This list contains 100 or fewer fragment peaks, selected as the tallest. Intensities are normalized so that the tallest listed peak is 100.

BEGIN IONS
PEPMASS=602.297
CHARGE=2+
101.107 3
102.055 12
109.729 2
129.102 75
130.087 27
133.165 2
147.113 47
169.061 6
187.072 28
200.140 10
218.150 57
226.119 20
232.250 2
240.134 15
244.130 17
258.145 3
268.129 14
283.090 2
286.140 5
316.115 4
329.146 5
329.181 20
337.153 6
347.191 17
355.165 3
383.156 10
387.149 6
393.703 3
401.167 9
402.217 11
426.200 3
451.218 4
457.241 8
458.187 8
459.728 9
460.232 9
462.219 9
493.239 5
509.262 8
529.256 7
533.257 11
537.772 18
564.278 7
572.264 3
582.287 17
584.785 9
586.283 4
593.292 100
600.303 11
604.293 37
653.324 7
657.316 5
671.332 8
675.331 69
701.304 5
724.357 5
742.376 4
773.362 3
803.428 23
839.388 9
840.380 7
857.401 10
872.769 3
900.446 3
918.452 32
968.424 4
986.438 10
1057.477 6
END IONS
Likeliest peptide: EGVDKAAADEAK, confident
Elemental formula: C49H82N14O21 | Calculated monoisotopic mass: 1202.5779 Da | Explained intensity: 89% | Bonds covered: 11 of 11 | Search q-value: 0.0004 | Source protein: Large ribosomal subunit protein bL12 (rplL, Q2SU18) | Protein's organism: Burkholderia thailandensis | Observed mass: 1202.579 Da | Order taken from the database: none
Fragment assignments: 101.107 (imm K) | 102.055 (a1) | 129.102 (y1-H2O) | 130.087 (y1-NH3) | 147.113 (y1) | 169.061 (b2-H2O) | 187.072 (b2) | 200.140 (y2-H2O) | 218.150 (y2) | 244.130 (internal DK) | 258.145 (a3) | 268.129 (b3-H2O) | 286.140 (b3) | 316.115 (internal ADE) | 329.146 (internal AAAD) | 329.181 (y3-H2O) | 347.191 (y3) | 383.156 (b4-H2O) | 387.149 (internal AADE) | 393.703 (y8-NH3++) | 401.167 (b4) | 402.217 (y8++) | 451.218 (y9-NH3++) | 459.728 (y9++) | 460.232 (y9++ M+1) | 462.219 (y4) | 509.262 (y10++) | 529.256 (b5) | 533.257 (y5) | 537.772 (y11++) | 582.287 (b6-H2O) | 586.283 (y6-H2O) | 593.292 (prec-H2O++) | 600.303 (b6) | 604.293 (y6) | 653.324 (b7-H2O) | 657.316 (y7-H2O) | 671.332 (b7) | 675.331 (y7) | 724.357 (b8-H2O) | 742.376 (b8) | 803.428 (y8) | 839.388 (b9-H2O) | 840.380 (b9-NH3) | 857.401 (b9) | 900.446 (y9-H2O) | 918.452 (y9) | 968.424 (b10-H2O) | 986.438 (b10) | 1057.477 (b11)

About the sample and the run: Organisms in this study: Homo sapiens and Burkholderia thailandensis. The sample: extract: total lysate (input); fraction: gel band 10. Peptides were generated by digestion with trypsin. The spectra were recorded on Q Exactive.